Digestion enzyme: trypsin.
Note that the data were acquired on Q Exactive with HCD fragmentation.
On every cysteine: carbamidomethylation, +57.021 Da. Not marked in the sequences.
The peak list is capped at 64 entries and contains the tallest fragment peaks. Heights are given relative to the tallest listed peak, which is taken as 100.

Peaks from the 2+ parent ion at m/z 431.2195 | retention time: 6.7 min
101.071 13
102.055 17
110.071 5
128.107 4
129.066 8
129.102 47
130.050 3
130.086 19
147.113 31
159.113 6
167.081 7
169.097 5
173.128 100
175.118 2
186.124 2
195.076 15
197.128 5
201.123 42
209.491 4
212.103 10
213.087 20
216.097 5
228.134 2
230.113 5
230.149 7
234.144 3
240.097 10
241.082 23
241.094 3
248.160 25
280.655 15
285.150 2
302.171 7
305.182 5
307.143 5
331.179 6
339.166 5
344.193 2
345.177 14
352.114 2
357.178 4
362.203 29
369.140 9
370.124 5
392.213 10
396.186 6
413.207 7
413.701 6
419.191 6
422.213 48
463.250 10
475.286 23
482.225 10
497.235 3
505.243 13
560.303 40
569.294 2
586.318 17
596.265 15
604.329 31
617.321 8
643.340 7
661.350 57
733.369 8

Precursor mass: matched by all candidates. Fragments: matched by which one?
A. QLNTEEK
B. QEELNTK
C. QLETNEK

B

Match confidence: 99%
Annotated peaks:
101.071  a1
102.055  imm(E)
129.102  y1-H2O
130.086  y1-NH3
147.113  y1
230.113  a2
230.149  y2-H2O
240.097  b2-H2O
241.082  b2-NH3
248.160  y2
339.166  int(ELN-H2O)
344.193  y3-H2O
345.177  y3-NH3
357.178  int(ELN)
362.203  y3
369.140  b3-H2O
370.124  b3-NH3
422.213  prec-H2O^2+
475.286  y4
482.225  b4-H2O
586.318  y5-H2O
596.265  b5-H2O
604.329  y5
733.369  y6